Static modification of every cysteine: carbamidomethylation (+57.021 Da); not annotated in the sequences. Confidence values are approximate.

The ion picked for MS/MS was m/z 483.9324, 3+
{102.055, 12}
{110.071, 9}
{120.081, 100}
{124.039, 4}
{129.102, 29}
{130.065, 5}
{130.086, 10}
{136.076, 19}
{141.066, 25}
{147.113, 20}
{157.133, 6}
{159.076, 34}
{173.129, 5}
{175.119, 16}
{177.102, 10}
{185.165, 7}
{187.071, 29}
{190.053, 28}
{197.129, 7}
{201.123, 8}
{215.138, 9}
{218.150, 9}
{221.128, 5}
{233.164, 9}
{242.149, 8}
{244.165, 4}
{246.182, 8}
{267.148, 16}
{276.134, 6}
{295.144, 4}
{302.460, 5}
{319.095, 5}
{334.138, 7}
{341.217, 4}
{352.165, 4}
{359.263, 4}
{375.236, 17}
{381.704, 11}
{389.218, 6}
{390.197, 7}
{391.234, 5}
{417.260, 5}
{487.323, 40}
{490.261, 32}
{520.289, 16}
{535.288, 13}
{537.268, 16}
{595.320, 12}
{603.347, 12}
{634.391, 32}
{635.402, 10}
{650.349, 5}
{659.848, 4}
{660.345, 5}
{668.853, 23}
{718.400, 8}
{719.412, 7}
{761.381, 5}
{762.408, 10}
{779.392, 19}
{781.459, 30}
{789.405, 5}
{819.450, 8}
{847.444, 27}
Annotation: 175.119 (y1 +R) | 375.236 (y3 +SI) | 490.261 (y4 +D) | 603.347 (y5 +I) | 789.405 (y7 +GE) | 595.320 (y10²⁺ +RPF) | 668.853 (y11²⁺ +F) | 417.260 (b3 +LFR) | 718.400 (b6 +PFG) | 847.444 (b7 +E) | 659.848 (y11-H2O²⁺) | 660.345 (y11-NH3²⁺) | 233.164 (a2) | 819.450 (a7) | 334.138 (int FGE) | 102.055 (immonium E) | 120.081 (immonium F)
Hits:
1. LFRPFGEIDSIR 0.99
Modifications: none; Formula: C67H104N18O18; Calculated mass: 1448.7776 Da; Bonds covered: 9 of 11; Protein: RRM domain-containing protein (A0A7M7Q6E7); Residues: 352-363; Organism: Nasonia vitripennis; Precursor neutral mass: 1448.775 Da

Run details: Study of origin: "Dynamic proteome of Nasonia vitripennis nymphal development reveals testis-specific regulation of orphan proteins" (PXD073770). Sample species: Nasonia vitripennis. enzyme=trypsin. The measurements were made on Q Exactive HF.